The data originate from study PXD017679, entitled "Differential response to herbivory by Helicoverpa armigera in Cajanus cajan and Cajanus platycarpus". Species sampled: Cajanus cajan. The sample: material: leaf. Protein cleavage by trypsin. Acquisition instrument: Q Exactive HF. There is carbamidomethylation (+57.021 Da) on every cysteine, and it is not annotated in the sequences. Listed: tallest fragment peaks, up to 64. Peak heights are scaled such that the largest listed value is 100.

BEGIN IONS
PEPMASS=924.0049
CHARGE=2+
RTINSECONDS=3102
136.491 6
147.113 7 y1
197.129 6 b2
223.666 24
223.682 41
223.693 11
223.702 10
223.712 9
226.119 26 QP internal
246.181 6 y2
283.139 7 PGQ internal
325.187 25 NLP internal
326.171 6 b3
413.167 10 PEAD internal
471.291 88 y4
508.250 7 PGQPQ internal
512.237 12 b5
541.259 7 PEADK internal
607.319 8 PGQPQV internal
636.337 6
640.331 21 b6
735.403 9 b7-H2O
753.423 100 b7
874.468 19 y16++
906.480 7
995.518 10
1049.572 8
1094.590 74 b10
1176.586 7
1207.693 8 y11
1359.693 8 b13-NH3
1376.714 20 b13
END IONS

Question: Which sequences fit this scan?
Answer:
- VPEADKINNLPGQPQVK (99%)

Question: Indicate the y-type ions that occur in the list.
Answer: y1, y2, y4, y11 and y16.

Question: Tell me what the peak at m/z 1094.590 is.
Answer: You are looking at b10 at m/z 1094.590, which corresponds to the first 10 residues (VPEADKINNL), charge 1+.

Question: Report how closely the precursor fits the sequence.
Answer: The m/z should be 924.0047 in theory, so the error is +0.2 ppm.

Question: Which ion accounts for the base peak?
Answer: m/z 753.423 represents b7, namely the first 7 residues (VPEADKI), charge 1+.